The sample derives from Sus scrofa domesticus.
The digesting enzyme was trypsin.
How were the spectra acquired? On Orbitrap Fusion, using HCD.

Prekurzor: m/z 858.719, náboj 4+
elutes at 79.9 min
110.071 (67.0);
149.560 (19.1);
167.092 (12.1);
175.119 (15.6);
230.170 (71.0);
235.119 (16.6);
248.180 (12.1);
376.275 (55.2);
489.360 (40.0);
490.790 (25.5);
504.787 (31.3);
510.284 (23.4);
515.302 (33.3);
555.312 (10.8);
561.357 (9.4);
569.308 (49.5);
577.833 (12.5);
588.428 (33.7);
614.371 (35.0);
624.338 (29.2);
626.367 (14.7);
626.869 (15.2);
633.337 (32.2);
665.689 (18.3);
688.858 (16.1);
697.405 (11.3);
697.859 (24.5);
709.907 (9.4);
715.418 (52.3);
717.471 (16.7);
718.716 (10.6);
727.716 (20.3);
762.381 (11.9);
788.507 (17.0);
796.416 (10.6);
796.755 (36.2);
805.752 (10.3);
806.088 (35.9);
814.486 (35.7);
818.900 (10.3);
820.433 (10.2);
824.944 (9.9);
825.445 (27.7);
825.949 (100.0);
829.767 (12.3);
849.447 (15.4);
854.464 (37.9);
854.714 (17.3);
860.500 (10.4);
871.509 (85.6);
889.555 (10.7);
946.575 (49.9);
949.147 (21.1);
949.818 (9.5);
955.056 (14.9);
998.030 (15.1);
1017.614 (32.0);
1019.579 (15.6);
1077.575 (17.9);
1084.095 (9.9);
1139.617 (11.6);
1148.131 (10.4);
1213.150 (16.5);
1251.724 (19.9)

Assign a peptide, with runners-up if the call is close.
1) (tmt)-GVEVTVGHEQEEGGK(tmt)WPHAGTAEVIK(tmt): 99%

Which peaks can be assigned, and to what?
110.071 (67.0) imm. H;
149.560 (19.1) ?;
167.092 (12.1) ?;
175.119 (15.6) ?;
230.170 (71.0) whole tag;
235.119 (16.6) int PH;
248.180 (12.1) ?;
376.275 (55.2) y1;
489.360 (40.0) y2;
490.790 (25.5) ?;
504.787 (31.3) b8^2;
510.284 (23.4) ?;
515.302 (33.3) b3;
555.312 (10.8) ?;
561.357 (9.4) ?;
569.308 (49.5) b9^2;
577.833 (12.5) ?;
588.428 (33.7) y3;
614.371 (35.0) b4;
624.338 (29.2) b10-H2O^2;
626.367 (14.7) y10^2;
626.869 (15.2) y10^2 iso1;
633.337 (32.2) b10^2;
665.689 (18.3) b15^3;
688.858 (16.1) b11-H2O^2;
697.405 (11.3) b5-H2O;
697.859 (24.5) b11^2;
709.907 (9.4) ?;
715.418 (52.3) b5;
717.471 (16.7) y4;
718.716 (10.6) ?;
727.716 (20.3) b16^3;
762.381 (11.9) b12^2;
788.507 (17.0) y5;
796.416 (10.6) ?;
796.755 (36.2) ?;
805.752 (10.3) b18^3;
806.088 (35.9) ?;
814.486 (35.7) b6;
818.900 (10.3) ?;
820.433 (10.2) ?;
824.944 (9.9) ?;
825.445 (27.7) ?;
825.949 (100.0) ?;
829.767 (12.3) ?;
849.447 (15.4) ?;
854.464 (37.9) ?;
854.714 (17.3) ?;
860.500 (10.4) ?;
871.509 (85.6) b7;
889.555 (10.7) y6;
946.575 (49.9) y7;
949.147 (21.1) ?;
949.818 (9.5) ?;
955.056 (14.9) y14^2;
998.030 (15.1) b15^2;
1017.614 (32.0) y8;
1019.579 (15.6) y15^2;
1077.575 (17.9) ?;
1084.095 (9.9) y16^2;
1139.617 (11.6) ?;
1148.131 (10.4) y17^2;
1213.150 (16.5) ?;
1251.724 (19.9) y10

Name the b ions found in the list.
b3, b4, b5, b6, b7, b8, b9, b10, b11, b12, b15, b16 and b18.

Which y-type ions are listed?
y1, y2, y3, y4, y5, y6, y7, y8, y10, y14, y15, y16 and y17.